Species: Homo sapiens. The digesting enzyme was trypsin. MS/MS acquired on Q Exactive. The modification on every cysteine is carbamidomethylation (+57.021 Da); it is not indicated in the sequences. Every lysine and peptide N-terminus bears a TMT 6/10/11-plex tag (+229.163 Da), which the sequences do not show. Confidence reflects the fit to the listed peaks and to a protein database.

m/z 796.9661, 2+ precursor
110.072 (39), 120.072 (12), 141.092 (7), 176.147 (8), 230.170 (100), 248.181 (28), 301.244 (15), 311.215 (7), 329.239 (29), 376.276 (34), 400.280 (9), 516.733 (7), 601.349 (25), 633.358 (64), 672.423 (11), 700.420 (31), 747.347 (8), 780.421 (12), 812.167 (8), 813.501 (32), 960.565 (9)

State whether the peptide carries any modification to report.
No, none.

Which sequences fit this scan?
VANSVLFPCK
ID confidence: confident, 99%

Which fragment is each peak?
230.17 [whole tag], 301.24 [a1], 329.24 [b1], 376.28 [y1], 400.28 [b2], 601.35 [b4], 633.36 [y3], 672.42 [a5], 700.42 [b5], 780.42 [y4], 813.50 [b6], 960.57 [b7]

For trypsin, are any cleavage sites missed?
The peptide contains none.

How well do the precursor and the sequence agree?
Referenced to the computed m/z of 796.9654, the error is +0.9 ppm.

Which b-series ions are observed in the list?
b1, b2, b4, b5, b6 and b7.